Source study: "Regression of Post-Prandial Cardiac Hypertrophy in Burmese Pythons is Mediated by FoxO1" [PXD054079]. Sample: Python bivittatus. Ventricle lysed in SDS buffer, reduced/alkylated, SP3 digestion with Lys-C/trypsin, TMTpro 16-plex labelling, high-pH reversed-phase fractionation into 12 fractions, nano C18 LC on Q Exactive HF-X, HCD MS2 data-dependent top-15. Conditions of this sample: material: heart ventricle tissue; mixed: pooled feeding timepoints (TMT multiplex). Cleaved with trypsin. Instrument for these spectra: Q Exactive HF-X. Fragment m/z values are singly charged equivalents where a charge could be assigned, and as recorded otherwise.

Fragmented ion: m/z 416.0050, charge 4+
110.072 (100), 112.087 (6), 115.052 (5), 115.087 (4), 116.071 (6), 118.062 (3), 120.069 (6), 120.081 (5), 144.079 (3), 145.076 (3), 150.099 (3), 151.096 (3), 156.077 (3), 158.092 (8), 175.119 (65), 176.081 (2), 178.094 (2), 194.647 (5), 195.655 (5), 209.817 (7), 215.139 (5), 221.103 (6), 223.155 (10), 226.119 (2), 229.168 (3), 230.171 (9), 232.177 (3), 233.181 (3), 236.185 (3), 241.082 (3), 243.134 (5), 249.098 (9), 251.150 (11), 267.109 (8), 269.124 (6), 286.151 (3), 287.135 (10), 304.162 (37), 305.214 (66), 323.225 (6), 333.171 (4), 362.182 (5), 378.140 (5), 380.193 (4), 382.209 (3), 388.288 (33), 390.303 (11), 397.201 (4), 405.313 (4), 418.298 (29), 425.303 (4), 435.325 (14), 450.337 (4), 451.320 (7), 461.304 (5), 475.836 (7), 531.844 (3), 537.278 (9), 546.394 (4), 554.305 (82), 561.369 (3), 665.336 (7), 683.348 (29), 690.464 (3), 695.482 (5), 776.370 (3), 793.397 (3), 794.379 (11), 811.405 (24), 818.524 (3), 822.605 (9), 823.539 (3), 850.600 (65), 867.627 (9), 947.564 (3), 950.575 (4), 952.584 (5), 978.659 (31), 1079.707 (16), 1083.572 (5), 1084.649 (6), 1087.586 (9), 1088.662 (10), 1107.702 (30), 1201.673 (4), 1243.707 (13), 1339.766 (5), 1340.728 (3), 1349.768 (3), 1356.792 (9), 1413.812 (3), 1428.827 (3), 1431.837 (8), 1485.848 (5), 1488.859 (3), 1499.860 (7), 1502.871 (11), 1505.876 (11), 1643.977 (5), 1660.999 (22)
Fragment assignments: imm(H) = 110.07, imm(R-NH3) = 112.09, y1-NH3 = 158.09, y1 = 175.12, int. IE-CO = 215.14, int. HI-CO = 223.16, int. IE = 243.13, int. EH-H2O = 249.10, int. HI = 251.15, int. EH = 267.11, y2-H2O = 286.15, y2-NH3 = 287.14, y2 = 304.16, intact tag = 305.21, y5-H2O++ = 333.17, int. EHI-H2O = 362.18, int. EHI = 380.19, a1 = 390.30, y6-H2O++ = 397.20, b1 = 418.30, y4-NH3 = 537.28, y4 = 554.31, int. K[+304.2071]Q = 561.37, y5-H2O = 665.34, y5 = 683.35, y6-H2O = 793.40, y6-NH3 = 794.38, y6 = 811.41, a2 = 822.61, b2 = 850.60, b3 = 978.66, a4 = 1079.71, b4 = 1107.70, y7 = 1243.71, parent = 1661.00
Matches: {"[+304.2071]-LK[+304.2071]QEHIER": 0.99}
Modifications: a TMTpro tag on the N-terminus and a TMTpro tag on K2
Calculated mass: 1659.9917 Da
Bonds covered: 6 of 7
Source protein: Rho GTPase-activating protein 35 (ARHGAP35, A0A9F2R5Z4)
Organism: Python bivittatus
Precursor neutral mass: 1659.991 Da
Stretches of unproven order: H5-I6